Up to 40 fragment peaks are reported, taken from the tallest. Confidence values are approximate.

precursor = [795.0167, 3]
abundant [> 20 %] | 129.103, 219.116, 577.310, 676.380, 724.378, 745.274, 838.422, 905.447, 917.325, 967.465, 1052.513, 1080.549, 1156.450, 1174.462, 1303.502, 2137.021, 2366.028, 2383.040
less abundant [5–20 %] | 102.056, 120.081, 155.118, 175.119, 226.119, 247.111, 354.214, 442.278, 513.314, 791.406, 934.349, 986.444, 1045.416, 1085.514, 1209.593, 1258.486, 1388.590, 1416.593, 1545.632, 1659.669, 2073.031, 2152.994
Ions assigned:
- 175.119: y1 +R
- 577.310: y5
- 724.378: y6 +F
- 838.422: y7 +N
- 967.465: y8 +E
- 1080.549: y9 +L
- 1209.593: y10 +E
- 2152.994: y18
- 745.274: b6
- 917.325: b8 +GD
- 1045.416: b9 +K
- 1174.462: b10 +E
- 1303.502: b11 +E
- 1416.593: b12 +L
- 1545.632: b13 +E
- 1659.669: b14 +N
- 1156.450: b10-H2O
- 1388.590: a12
- 2383.040: precursor
- 102.056: immonium E
- 120.081: immonium F
Proposed peptides:
#1 [+27.9949]-SDNREDGDKEELENFPFSAR, 75%
#2 S[+27.9949]DNREDGDKEELENFPFSAR, 10%

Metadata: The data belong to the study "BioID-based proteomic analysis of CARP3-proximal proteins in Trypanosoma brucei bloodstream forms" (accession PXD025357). The sample originates from Trypanosoma brucei. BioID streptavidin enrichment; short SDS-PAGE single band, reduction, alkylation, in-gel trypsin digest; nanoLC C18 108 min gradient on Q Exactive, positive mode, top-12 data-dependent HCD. Sample details: material: cells; time: bloodstream form. Digestion protease: trypsin. Instrument for these spectra: Q Exactive. Multiply charged fragments may be listed at their singly charged m/z, since the data were charge-deconvoluted.